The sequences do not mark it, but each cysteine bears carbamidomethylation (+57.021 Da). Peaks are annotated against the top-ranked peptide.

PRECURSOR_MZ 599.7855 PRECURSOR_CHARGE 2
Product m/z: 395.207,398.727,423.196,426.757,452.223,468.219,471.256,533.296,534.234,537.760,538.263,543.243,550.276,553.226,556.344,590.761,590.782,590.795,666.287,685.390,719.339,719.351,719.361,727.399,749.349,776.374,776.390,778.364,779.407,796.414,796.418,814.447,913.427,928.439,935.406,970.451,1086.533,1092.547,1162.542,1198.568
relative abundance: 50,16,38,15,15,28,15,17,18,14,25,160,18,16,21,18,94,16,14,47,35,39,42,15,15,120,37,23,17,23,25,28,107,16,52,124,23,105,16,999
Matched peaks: 533.296 = y4, 719.351 = y6, 776.374 = y7, 913.427 = y8, 970.451 = y9, 543.243 = y10(2+), 423.196 = b4, 666.287 = b7, 534.234 = y10-18(2+), 395.207 = a4, 590.782 = p-18(2+), 1198.568 = p
Rank 1: LDGHGGELMNR (confidence 99%)
Calculated monoisotopic mass: 1197.5561 Da | Backbone bonds with an ion: 6 of 10 | Measured neutral mass: 1197.556 Da

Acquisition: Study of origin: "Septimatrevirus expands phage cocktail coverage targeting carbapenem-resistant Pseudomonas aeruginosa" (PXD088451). Enzyme: trypsin. The mass spectrometer was timsTOF HT.